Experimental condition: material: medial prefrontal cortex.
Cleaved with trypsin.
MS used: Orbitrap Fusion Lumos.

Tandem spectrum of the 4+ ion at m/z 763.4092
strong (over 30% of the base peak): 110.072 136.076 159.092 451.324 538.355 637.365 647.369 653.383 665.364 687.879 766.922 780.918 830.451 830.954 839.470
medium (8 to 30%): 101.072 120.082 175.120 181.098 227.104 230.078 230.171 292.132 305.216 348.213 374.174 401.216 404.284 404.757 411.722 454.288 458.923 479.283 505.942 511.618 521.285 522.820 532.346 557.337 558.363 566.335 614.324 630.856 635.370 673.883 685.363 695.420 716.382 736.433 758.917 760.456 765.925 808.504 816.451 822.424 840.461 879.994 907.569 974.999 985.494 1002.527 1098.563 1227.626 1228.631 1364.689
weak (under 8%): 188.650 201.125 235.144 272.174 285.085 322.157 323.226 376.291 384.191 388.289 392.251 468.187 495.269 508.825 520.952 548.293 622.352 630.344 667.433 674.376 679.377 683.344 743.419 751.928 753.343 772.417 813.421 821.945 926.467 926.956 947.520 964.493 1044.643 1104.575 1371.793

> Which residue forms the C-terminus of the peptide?
K (lysine).

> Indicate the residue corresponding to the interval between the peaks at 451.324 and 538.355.
A difference of 87.031 is observed; it matches serine (S), residue mass 87.032.

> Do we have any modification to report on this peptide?
Affirmative: a TMTpro tag on the N-terminus and a TMTpro tag on K20.

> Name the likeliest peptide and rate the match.
[TMTpro]-GPVHLVHSENWVVYQYWNSK[TMTpro]
Match confidence: very high

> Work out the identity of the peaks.
451.324: y1
538.355: y2
558.363: b3
695.420: b4
348.213: b4^2
808.504: b5
404.757: b5^2
907.569: b6
454.288: b6^2
1044.643: b7
522.820: b7^2
566.335: b8^2
630.856: b9^2
687.879: b10^2
458.923: b10^3
780.918: b11^2
520.952: b11^3
830.451: b12^2
879.994: b13^2
635.370: y3-NH3
557.337: b8-H2O^2
679.377: b10-NH3^2
772.417: b11-NH3^2
821.945: b12-NH3^2
1098.563: b16-NH3^2
758.917: precursor-H2O^4
292.132: int. YQ
468.187: int. HSEN
548.293: int. WVVY
101.072: Imm-Q
110.072: Imm-H
136.076: Imm-Y
159.092: Imm-W
305.216: cleaved tag
521.285: b11^3 M+1
830.954: b12^2 M+1
Probably co-isolated: [TMTpro]-VQDINDNPPEFLHEIYHANVPER (4+, m/z 763.39): y1 175.120, y3 401.216, b2 532.346, b3 647.369, y6 685.363, b4 760.456, y7 822.424, y8 985.494, y10 1227.626